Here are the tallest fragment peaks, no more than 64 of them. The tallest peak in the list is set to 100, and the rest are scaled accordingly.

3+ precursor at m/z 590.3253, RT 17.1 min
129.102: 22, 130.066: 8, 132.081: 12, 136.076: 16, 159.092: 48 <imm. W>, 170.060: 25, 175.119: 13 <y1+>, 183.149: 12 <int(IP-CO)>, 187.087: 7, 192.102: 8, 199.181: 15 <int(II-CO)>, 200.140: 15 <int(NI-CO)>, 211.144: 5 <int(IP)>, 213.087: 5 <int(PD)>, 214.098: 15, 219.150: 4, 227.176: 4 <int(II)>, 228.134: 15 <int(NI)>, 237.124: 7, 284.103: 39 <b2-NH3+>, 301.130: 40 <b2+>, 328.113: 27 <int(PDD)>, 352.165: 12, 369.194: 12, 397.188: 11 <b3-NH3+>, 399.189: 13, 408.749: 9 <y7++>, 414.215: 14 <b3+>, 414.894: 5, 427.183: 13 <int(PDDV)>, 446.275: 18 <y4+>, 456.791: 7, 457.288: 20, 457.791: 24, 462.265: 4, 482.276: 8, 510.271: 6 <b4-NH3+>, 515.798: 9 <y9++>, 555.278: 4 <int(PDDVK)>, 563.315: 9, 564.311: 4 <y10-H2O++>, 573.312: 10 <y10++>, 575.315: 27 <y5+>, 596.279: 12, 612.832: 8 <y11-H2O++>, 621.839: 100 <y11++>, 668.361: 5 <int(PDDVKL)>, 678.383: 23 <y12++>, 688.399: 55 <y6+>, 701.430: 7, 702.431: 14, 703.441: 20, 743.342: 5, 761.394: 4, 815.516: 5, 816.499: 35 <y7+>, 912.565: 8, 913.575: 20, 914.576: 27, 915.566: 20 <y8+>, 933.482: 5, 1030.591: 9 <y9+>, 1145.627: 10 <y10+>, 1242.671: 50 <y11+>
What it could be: {"WNIIPDDVKLEGTIR": "secure"}
Chemical formula: C80H129N21O24
Calculated mass: 1767.9519 Da
Mass error: +1.2 ppm
Explained intensity: 65%
Backbone bonds with an ion: 11 of 14
Observed mass: 1767.954 Da
Order taken from the database: W1-N2, G12-I14

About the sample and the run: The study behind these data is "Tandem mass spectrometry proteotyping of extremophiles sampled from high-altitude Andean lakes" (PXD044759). Sample conditions: organism: unclassified Chromatiaceae bacterium; strain: isolate SS13; material: cells. The enzyme used for digestion was trypsin. Acquisition instrument: Q Exactive HF.